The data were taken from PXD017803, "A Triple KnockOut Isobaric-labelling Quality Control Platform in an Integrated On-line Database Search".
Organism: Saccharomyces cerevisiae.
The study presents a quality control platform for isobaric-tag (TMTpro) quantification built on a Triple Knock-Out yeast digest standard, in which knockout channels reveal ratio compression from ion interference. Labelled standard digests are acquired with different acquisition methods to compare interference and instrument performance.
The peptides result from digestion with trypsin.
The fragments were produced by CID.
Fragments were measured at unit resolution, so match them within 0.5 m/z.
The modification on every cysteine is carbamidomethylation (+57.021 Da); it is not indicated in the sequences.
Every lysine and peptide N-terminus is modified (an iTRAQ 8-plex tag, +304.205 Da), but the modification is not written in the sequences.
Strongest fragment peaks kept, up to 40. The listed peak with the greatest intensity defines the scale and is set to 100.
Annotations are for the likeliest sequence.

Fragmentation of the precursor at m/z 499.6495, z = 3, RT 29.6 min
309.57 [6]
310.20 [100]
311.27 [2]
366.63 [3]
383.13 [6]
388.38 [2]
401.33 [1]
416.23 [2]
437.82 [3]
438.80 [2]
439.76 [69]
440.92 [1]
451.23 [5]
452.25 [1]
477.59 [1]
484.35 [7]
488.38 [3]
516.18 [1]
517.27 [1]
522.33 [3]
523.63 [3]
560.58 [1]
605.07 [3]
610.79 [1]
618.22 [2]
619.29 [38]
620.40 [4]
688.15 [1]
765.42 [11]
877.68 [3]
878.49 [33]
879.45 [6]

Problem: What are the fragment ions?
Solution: {"451.23": "y1+ +K", "522.33": "y2+ +A", "619.29": "y3+ +P", "310.20": "y3++", "366.63": "y4++ +I", "765.42": "b4+", "383.13": "b4++", "878.49": "b5+ +I", "439.76": "b5++", "620.40": "y3+ 13C", "879.45": "b5+ 13C"}

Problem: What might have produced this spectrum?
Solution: FAEIIPAK
ID confidence: confident
Other possibilities: none in contention

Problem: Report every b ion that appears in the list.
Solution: b4 and b5.